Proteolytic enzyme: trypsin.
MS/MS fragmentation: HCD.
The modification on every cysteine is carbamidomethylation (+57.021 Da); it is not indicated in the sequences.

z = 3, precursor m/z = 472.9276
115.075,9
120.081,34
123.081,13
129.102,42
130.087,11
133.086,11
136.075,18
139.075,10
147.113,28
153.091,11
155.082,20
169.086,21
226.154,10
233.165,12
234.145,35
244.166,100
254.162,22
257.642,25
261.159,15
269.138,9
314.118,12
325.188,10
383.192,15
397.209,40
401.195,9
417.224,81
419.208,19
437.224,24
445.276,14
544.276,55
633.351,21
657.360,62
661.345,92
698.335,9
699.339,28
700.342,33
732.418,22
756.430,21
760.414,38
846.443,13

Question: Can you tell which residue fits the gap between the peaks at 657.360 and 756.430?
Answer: The observed gap, 99.070, agrees with the residue mass of valine (V), 99.068.

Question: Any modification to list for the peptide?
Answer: No, none.

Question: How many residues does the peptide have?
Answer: Residue count: 11.

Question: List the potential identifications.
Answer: RPYPFVLFYSK - 99%

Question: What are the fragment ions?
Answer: y1 at 147.113; y2 at 234.145; y3 at 397.209; y4 at 544.276; y5 at 657.360; y6 at 756.430; b2 at 254.162; b3 at 417.224; b4²⁺ at 257.642; b5 at 661.345; b6 at 760.414; y1-H2O at 129.102; y1-NH3 at 130.087; a5 at 633.351; a6 at 732.418; internal LF-CO at 233.165; internal LF at 261.159; immonium F at 120.081; immonium Y at 136.075